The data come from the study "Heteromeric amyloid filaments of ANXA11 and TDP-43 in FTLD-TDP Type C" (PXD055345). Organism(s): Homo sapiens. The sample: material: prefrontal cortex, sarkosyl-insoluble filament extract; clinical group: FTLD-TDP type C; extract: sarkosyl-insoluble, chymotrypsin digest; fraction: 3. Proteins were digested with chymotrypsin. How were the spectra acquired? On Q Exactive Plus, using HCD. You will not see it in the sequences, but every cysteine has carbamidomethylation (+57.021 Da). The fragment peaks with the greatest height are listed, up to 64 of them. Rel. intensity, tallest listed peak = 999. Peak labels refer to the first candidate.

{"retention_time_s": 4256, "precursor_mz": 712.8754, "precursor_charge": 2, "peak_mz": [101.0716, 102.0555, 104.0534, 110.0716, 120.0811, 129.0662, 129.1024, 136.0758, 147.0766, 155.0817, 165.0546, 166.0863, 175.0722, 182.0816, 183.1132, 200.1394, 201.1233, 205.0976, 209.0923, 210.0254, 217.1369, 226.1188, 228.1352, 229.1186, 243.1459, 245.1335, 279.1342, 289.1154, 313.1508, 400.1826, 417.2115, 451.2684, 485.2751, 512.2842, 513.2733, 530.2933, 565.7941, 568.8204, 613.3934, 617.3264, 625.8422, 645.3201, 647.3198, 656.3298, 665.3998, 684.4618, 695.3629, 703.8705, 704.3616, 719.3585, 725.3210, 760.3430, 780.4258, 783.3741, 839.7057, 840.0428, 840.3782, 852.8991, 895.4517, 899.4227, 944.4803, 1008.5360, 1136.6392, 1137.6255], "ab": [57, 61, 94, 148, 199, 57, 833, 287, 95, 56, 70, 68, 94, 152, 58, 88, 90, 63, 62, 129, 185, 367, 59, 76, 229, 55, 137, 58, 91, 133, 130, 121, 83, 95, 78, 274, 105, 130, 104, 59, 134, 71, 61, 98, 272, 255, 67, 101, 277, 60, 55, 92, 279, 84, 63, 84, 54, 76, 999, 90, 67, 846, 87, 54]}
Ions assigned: 895.4517 [y7], 1008.5360 [y8], 136.0758 [imm Y], 780.4258 [y6], 704.3616 [parent-NH3 2+], 530.2933 [b5], 665.3998 [y5], 243.1459 [internal-NK], 625.8422 [y10 2+], 400.1826 [b4-NH3], 417.2115 [b4], 568.8204 [y9 2+], 451.2684 [y3], 565.7941 [b10 2+], 703.8705 [parent-H2O 2+], 147.0766 [a2], 512.2842 [b5-H2O], 175.0722 [b2], 760.3430 [b7], 201.1233 [internal-ID-CO], 1136.6392 [y9], 513.2733 [b5-NH3], 229.1186 [internal-ID], 645.3201 [b6], 647.3198 [b11 2+], 617.3264 [y10-NH3 2+], 289.1154 [b3]
Top candidate: SSNKIDDTIRYL
Probability: 0.99
Alternatives: nothing close
Modifications: none
Formula: C61H101N17O22
Monoisotopic mass: 1423.7307 Da
Explained intensity: 55%
Bond coverage: 9 of 11
Protein: WD repeat-containing protein 82 (WDR82, Q6UXN9)
Measured neutral mass: 1423.736 Da
Order not fixed by the main ion series: T8-I9